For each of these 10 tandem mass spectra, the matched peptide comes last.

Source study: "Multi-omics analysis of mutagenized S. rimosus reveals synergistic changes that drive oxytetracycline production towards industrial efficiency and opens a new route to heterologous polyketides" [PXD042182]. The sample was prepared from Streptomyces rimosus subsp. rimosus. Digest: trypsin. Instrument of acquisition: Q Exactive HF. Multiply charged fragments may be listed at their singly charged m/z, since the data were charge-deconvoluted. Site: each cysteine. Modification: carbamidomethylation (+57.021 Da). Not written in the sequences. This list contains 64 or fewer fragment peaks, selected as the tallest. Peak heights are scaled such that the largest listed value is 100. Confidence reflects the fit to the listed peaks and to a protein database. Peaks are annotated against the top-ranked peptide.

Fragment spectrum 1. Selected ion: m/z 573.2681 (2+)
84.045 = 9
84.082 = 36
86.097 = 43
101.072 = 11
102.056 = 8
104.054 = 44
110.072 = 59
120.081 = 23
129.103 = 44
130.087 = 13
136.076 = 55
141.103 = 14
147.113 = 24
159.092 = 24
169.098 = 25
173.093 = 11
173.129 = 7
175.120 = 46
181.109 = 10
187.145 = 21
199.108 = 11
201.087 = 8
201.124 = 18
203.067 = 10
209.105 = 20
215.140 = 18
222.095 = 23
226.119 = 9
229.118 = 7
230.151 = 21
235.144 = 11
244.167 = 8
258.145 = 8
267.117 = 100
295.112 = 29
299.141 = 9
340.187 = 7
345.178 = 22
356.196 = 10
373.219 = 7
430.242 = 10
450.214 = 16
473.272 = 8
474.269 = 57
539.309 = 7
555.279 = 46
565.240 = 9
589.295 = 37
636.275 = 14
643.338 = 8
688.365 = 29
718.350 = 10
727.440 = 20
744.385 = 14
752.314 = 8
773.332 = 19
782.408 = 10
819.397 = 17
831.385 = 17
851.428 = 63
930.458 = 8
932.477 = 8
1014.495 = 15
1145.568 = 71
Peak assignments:
175.120  y1
373.219  y3
474.269  y4
589.295  y5
688.365  y6
851.428  y7
1014.495  y8
295.112  b2
356.196  y3-NH3
267.117  a2
104.054  imm M
136.076  imm Y
Top candidate: MYYVDTPTR
Probability correct: 0.99
Backbone bonds with an ion: 7 of 8
Observed mass: 1144.522 Da

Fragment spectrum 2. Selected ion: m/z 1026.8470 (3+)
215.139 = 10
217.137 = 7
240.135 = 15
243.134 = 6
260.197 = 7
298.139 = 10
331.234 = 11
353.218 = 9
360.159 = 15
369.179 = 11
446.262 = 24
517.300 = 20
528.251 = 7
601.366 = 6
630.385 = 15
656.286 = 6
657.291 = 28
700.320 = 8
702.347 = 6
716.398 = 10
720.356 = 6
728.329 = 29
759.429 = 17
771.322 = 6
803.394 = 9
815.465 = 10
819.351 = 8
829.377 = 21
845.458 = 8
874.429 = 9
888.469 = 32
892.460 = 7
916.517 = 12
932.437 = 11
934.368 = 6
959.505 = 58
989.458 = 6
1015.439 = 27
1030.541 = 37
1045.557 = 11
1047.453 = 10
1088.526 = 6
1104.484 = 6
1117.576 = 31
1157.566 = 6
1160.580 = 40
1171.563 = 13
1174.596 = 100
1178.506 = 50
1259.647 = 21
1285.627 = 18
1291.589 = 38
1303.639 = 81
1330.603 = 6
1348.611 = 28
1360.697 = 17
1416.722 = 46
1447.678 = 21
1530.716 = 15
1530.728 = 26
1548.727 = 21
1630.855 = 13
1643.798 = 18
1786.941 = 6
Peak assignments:
601.366  y5
716.398  y6
815.465  y7
916.517  y8
1045.557  y9
1160.580  y10
845.458  b8
1259.647  b11
1360.697  b12
Top candidate: EHTPPIGLWLDTTEQTVDETVDEILAR
Probability correct: 0.90
Backbone bonds with an ion: 9 of 26
Observed mass: 3077.519 Da

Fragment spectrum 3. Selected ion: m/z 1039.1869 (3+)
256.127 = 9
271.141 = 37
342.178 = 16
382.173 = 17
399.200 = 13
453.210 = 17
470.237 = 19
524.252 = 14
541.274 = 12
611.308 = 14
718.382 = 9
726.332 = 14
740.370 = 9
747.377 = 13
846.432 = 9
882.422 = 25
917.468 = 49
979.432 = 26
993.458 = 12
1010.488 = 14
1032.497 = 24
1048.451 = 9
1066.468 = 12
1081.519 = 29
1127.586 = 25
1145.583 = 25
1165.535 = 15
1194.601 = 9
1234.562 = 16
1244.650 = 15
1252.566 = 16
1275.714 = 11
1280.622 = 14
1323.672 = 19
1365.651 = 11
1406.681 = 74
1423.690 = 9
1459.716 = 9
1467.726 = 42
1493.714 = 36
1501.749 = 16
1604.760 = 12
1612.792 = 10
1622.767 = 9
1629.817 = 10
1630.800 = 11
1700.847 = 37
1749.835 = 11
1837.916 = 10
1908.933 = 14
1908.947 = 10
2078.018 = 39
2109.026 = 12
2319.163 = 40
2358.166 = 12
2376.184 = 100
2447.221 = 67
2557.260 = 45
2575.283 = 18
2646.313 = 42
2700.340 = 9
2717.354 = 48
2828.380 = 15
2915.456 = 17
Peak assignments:
846.432  y7
917.468  y8
1032.497  y9
1145.583  y10
1244.650  y11
1501.749  y13
1629.817  y14
1700.847  y15
1837.916  y16
1908.947  y17
2109.026  y19
2319.163  y21
2376.184  y22
2447.221  y23
2575.283  y24
2646.313  y25
1323.672  y25 2+
2717.354  y26
271.141  b3
399.200  b4
470.237  b5
541.274  b6
740.370  b8
1612.792  y14-NH3
1010.488  y18-H2O 2+
2358.166  y22-H2O
2557.260  y24-H2O
2700.340  y26-NH3
2828.380  y27-NH3
382.173  b4-NH3
453.210  b5-NH3
524.252  b6-NH3
342.178  internal-AQAA
Top candidate: AQAQAAQAGPLAEAHAQQEVLDAQTELAER
Probability correct: 0.99
Backbone bonds with an ion: 18 of 29
Observed mass: 3114.539 Da

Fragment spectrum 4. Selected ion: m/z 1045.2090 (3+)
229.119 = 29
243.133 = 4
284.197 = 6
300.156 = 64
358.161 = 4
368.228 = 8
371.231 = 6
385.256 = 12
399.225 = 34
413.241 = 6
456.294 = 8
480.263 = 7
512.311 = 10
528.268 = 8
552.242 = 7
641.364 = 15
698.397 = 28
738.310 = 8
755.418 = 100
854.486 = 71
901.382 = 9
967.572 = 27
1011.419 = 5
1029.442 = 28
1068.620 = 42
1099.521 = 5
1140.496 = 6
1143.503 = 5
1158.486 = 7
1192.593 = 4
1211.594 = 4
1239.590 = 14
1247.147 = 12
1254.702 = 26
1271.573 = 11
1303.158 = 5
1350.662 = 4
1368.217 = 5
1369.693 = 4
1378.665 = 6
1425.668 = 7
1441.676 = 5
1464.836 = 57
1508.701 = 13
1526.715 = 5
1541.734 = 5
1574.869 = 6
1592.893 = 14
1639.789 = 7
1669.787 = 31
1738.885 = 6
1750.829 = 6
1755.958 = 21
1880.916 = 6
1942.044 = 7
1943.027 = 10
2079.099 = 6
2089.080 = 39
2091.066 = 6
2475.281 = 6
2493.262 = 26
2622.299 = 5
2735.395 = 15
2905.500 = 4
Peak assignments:
385.256  y3
456.294  y4
698.397  y7
755.418  y8
854.486  y9
967.572  y10
1068.620  y11
1254.702  y12
1464.836  y14
1592.893  y15
1755.958  y16
1942.044  y17
2079.099  y18
2622.299  y23
2735.395  y24
1368.217  y24 2+
2905.500  y26
229.119  b2
300.156  b3
399.225  b4
512.311  b5
1192.593  b11
1378.665  b12
1541.734  b13
1669.787  b14
2493.262  b22
368.228  y3-NH3
1574.869  y15-H2O
1303.158  y23-NH3 2+
371.231  a4
243.133  internal-LE
284.197  internal-IAV
413.241  internal-AVLE
552.242  internal-PSETH
Top candidate: DIAVLEPSETHWYQPLWTLVGGGQAPLR
Probability correct: 0.99
Backbone bonds with an ion: 18 of 27
Observed mass: 3132.605 Da

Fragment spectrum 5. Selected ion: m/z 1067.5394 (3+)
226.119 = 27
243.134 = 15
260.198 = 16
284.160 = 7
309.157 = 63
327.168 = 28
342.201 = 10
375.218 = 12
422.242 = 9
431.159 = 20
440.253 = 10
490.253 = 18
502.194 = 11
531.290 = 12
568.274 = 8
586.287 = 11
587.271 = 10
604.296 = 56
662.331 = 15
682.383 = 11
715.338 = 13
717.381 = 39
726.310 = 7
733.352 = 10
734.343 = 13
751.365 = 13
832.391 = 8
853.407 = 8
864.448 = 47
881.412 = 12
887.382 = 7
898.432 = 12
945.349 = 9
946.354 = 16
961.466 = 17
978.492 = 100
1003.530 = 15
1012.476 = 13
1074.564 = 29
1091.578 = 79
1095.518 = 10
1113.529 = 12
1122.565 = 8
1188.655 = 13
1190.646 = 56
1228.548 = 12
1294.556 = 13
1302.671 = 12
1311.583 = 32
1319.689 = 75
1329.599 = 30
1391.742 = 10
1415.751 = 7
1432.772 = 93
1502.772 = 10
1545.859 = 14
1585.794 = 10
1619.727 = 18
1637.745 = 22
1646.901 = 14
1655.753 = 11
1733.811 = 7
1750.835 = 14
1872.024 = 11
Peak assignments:
260.198  y2
490.253  y4
717.381  y6
864.448  y7
978.492  y8
1091.578  y9
1190.646  y10
1319.689  y11
1432.772  y12
1545.859  y13
1646.901  y14
1872.024  y16
604.296  b6
751.365  b7
898.432  b8
1012.476  b9
1113.529  b10
1228.548  b11
1329.599  b12
1655.753  b15
961.466  y8-NH3
1302.671  y11-NH3
1415.751  y12-NH3
284.160  b3-H2O
586.287  b6-H2O
587.271  b6-NH3
733.352  b7-H2O
734.343  b7-NH3
881.412  b8-NH3
1095.518  b10-H2O
1311.583  b12-H2O
1637.745  b15-H2O
1750.835  b16-H2O
226.119  internal-PQ
243.134  internal-IE
309.157  internal-TPQ-H2O
327.168  internal-TPQ
342.201  internal-IEV
440.253  internal-PQTI
682.383  internal-PQTIIE
Top candidate: VTTNSTFFNTDTPQTIIEVLNFLNDDLK
Probability correct: 0.99
Backbone bonds with an ion: 18 of 27
Observed mass: 3199.596 Da

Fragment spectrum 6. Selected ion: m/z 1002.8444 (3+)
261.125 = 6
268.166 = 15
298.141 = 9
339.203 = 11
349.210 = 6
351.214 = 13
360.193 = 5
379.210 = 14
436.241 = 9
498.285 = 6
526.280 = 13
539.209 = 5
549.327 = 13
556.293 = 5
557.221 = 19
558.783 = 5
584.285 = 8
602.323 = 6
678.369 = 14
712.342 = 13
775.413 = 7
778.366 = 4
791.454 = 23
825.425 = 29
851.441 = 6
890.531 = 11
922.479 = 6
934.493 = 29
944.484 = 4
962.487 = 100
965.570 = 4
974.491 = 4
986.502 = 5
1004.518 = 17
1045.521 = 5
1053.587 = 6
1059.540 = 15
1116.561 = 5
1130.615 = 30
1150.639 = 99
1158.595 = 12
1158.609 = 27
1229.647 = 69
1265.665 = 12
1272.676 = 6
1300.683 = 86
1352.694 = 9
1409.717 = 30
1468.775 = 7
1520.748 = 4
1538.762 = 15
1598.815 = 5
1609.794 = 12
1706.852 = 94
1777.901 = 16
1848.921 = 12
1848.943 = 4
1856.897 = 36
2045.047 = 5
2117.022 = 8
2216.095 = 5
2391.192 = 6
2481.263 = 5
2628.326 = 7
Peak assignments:
349.210  y3
436.241  y4
549.327  y5
678.369  y6
791.454  y7
1053.587  y9
1150.639  y10
1265.665  y11
1352.694  y12
1409.717  y13
1538.762  y14
1609.794  y15
1706.852  y16
1777.901  y17
1848.921  y18
2045.047  y20
2481.263  y24
2628.326  y25
379.210  b4
526.280  b5
712.342  b7
825.425  b8
962.487  b9
1059.540  b10
1158.609  b11
1229.647  b12
1300.683  b13
1468.775  b15
1856.897  b19
2117.022  b21
2216.095  b22
1520.748  y14-H2O
944.484  b9-H2O
351.214  a4
498.285  a5
934.493  a9
1130.615  a11
261.125  internal-PY
268.166  internal-PVA
298.141  internal-PAE
339.203  internal-PVAA
360.193  internal-PYV
557.221  internal-PAEGSD
602.323  internal-PYVLE
Top candidate: LAGHFGELHPVAAPAEGSDPYVLELSTTK
Probability correct: 0.99
Backbone bonds with an ion: 22 of 28
Observed mass: 3005.511 Da

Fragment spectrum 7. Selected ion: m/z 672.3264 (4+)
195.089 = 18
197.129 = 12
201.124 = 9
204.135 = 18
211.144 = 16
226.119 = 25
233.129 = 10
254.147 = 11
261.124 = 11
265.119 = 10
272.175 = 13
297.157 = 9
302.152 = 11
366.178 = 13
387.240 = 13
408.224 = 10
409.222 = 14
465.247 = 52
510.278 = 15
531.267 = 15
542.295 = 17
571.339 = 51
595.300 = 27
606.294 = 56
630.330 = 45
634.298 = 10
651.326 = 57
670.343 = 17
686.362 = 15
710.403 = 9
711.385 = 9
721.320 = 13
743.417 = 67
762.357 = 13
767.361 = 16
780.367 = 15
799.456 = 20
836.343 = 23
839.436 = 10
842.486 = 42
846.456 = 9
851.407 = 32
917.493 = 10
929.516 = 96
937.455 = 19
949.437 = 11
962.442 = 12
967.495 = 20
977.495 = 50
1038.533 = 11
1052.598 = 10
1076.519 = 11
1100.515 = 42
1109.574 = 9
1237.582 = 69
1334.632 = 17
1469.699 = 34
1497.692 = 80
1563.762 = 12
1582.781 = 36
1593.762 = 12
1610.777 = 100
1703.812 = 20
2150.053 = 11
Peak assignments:
204.135  y2
408.224  y4
465.247  y5
233.129  y5 2+
651.326  y6
780.367  y7
851.407  y8
1076.519  y10
195.089  b2
409.222  b4
595.300  b5
937.455  b8
1100.515  b9
1237.582  b10
1334.632  b11
1497.692  b12
1610.777  b13
634.298  y6-NH3
762.357  y7-H2O
962.442  y9-NH3
1593.762  b13-NH3
1469.699  a12
1582.781  a13
211.144  internal-LP
226.119  internal-PQ
261.124  internal-PY
297.157  internal-PQA
Top candidate: HGTIWINDYHPYLPQAEWGGFGK
Probability correct: 0.99
Backbone bonds with an ion: 15 of 22
Observed mass: 2685.276 Da

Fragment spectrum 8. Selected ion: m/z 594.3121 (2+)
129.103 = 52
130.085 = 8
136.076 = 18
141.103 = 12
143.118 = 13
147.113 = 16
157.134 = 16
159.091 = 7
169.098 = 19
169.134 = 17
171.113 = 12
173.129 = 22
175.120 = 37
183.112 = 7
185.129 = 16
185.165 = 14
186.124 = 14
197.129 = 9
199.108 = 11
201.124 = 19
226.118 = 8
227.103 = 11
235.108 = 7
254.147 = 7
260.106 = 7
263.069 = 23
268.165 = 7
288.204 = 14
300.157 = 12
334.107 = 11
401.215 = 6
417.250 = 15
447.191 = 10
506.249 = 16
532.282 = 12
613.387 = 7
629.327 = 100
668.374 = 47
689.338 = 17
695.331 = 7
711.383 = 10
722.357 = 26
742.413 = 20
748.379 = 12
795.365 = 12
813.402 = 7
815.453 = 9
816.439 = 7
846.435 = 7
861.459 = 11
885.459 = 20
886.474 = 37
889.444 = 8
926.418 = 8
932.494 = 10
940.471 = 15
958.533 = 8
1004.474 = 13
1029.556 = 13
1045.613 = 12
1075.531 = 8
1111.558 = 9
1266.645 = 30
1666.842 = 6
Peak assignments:
147.113  y1
506.249  y4
748.379  y6
861.459  y7
932.494  y8
1029.556  y9
129.103  y1-H2O
130.085  y1-NH3
Top candidate: ASPALLEPMMK
Probability correct: 0.90
Backbone bonds with an ion: 6 of 10
Observed mass: 1186.610 Da

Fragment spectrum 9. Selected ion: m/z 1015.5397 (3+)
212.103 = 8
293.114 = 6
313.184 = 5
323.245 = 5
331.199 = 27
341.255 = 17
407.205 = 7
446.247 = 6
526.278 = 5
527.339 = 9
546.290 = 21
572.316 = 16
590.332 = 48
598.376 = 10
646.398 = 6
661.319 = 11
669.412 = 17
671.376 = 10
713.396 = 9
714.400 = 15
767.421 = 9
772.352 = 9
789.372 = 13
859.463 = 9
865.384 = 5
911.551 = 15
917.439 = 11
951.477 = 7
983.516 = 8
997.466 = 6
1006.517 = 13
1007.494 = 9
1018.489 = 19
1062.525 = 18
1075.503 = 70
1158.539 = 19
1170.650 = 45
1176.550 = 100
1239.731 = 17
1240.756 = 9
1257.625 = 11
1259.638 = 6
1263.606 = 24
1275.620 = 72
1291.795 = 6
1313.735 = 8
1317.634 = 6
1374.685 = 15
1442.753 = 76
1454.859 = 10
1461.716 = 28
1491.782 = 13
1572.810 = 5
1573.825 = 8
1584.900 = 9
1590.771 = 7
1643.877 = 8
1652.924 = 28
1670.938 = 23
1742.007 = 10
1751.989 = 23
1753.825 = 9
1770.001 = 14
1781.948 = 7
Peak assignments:
331.199  y3
546.290  y6
661.319  y7
789.372  y8
917.439  y9
1018.489  y10
1075.503  y11
1176.550  y12
1275.620  y13
1374.685  y14
1461.716  y15
1590.771  y16
1753.825  y17
1259.638  y26 2+
341.255  b3
527.339  b4
598.376  b5
669.412  b6
911.551  b9
1291.795  b13
646.398  b13 2+
1454.859  b14
1670.938  b16
1770.001  b17
313.184  y3-H2O
772.352  y8-NH3
1158.539  y12-H2O
1257.625  y13-H2O
323.245  b3-H2O
1652.924  b16-H2O
1751.989  b17-H2O
1742.007  a17
293.114  internal-YE
Top candidate: KVIWAAGGKPVLAYESVVTGTQQDGGTPSK
Probability correct: 0.99
Backbone bonds with an ion: 18 of 29
Observed mass: 3043.597 Da

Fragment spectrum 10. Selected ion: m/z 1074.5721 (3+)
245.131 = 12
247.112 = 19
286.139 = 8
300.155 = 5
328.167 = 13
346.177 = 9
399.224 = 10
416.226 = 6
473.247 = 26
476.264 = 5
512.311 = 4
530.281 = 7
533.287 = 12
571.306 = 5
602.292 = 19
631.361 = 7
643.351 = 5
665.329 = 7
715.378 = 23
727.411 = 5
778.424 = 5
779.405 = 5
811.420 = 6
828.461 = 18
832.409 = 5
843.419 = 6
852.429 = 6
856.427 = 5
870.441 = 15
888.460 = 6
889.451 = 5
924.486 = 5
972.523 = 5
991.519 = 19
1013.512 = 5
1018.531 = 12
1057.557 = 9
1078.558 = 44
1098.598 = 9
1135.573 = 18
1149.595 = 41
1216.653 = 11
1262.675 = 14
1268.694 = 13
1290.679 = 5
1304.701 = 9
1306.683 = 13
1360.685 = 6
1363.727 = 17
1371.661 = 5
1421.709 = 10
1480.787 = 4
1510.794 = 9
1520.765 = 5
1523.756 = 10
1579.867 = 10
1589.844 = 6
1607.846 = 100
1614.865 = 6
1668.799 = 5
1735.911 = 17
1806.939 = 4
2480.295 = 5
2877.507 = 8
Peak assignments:
416.226  y4
473.247  y5
602.292  y6
715.378  y7
828.461  y8
991.519  y9
1078.558  y10
1149.595  y11
1262.675  y12
1363.727  y13
1510.794  y14
1607.846  y15
1735.911  y17
1806.939  y18
245.131  b2
643.351  b6
888.460  b9
1098.598  b11
1268.694  b13
1614.865  b17
1589.844  y15-H2O
1480.787  y30-NH3 2+
870.441  b9-H2O
286.139  internal-VGE
300.155  internal-GEL
328.167  internal-PFT-H2O
346.177  internal-PFT
399.224  internal-LVGE
Top candidate: MLVGELGSTPLIGFAGAPFTLASYLIEGGPSR
Probability correct: 0.99
Backbone bonds with an ion: 19 of 31
Observed mass: 3220.694 Da